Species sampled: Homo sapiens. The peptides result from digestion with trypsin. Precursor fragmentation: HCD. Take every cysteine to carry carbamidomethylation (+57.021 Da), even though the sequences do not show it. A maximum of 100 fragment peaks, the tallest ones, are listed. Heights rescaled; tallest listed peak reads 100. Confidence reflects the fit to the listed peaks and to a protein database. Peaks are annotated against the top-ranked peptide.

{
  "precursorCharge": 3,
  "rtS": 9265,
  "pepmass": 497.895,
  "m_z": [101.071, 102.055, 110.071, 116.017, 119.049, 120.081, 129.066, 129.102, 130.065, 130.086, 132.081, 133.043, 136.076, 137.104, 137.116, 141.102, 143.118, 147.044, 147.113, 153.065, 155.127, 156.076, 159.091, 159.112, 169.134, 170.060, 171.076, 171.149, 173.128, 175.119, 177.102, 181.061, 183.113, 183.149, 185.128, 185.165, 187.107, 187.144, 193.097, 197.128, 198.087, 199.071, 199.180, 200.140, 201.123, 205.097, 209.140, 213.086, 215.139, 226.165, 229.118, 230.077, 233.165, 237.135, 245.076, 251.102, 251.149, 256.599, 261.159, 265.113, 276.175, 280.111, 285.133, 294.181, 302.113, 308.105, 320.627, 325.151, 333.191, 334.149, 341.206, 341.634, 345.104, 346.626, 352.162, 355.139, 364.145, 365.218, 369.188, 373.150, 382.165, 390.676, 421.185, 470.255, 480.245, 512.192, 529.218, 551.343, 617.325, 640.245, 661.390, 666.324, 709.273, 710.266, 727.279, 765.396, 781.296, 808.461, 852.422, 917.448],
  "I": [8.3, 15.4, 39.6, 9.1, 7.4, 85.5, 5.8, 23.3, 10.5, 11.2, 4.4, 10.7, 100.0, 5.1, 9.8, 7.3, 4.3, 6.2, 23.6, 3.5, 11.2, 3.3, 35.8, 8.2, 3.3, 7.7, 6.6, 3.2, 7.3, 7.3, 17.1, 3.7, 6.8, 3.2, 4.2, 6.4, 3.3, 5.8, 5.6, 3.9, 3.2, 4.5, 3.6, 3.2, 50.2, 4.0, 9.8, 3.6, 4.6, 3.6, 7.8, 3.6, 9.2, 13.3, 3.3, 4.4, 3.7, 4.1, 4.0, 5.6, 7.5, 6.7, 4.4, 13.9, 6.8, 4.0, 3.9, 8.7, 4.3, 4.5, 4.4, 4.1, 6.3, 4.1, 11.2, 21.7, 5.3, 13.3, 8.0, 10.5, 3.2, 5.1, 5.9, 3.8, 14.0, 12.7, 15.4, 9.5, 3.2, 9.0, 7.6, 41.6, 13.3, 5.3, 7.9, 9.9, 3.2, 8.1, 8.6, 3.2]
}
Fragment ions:
  101.071 Imm-Q
  110.071 Imm-H
  120.081 Imm-F
  129.102 y1-H2O
  130.086 y1-NH3
  133.043 Imm-C(cam)
  147.113 y1
  159.091 Imm-W
  159.112 int(SV-CO)
  183.113 y3(2+)
  187.107 int(SV)
  209.140 a2
  237.135 b2
  256.599 b4(2+)
  294.181 y2
  302.113 int(WD)
  320.627 b5(2+)
  325.151 y5-NH3(2+)
  334.149 b3-H2O
  352.162 b3
  355.139 b6-H2O(2+)
  364.145 b6(2+)
  365.218 y3
  373.150 int(WDA)
  480.245 y4
  512.192 b4
  640.245 b5
  666.324 y5
  709.273 b6-H2O
  727.279 b6
  765.396 y6
  852.422 y7
Best candidate: HVDCQSVWDAFK
Match confidence: 0.99
Mods: only the fixed ones; Molecular formula: C66H94N18O20S; Theoretical neutral mass: 1490.6612 Da; Matched intensity: 48%; Bonds covered: 10 of 11; Taxon: Homo sapiens